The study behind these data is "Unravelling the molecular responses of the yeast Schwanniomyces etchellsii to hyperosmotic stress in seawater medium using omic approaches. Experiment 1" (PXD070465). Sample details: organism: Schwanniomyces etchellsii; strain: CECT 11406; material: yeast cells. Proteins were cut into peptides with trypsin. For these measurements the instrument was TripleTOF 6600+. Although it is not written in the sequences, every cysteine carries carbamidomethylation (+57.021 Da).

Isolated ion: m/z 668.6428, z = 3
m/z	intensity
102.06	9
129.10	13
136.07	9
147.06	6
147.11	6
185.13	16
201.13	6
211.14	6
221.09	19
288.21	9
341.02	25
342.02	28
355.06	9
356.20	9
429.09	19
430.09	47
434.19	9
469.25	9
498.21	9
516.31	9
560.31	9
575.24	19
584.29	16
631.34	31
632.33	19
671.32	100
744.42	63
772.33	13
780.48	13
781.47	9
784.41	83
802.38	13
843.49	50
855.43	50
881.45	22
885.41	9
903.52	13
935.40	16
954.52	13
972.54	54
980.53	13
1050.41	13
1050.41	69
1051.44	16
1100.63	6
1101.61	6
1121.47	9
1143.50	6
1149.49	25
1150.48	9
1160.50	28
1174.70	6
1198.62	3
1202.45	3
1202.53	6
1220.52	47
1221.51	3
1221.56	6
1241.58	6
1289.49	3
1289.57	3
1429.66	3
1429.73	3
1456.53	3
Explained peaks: [(584.29, "y4"), (671.32, "y5 +S"), (784.41, "y6 +I"), (855.43, "y7 +A"), (954.52, "y8 +V"), (772.33, "b7"), (935.40, "b8 +Y"), (1050.41, "b9 +D"), (1149.49, "b10 +V"), (575.24, "b10++"), (1220.52, "b11 +A"), (469.25, "y8-NH3++"), (1202.53, "b11-H2O"), (185.13, "internal AI"), (136.07, "immonium Y")]
Ranked matches:
1) AFEHTADYDVAISDFFR, 90%
Molecular formula: C92H126N22O29
Calculated mass: 2002.9061 Da
Backbone bonds with an ion: 7 of 16
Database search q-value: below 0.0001
Precursor neutral mass: 2002.907 Da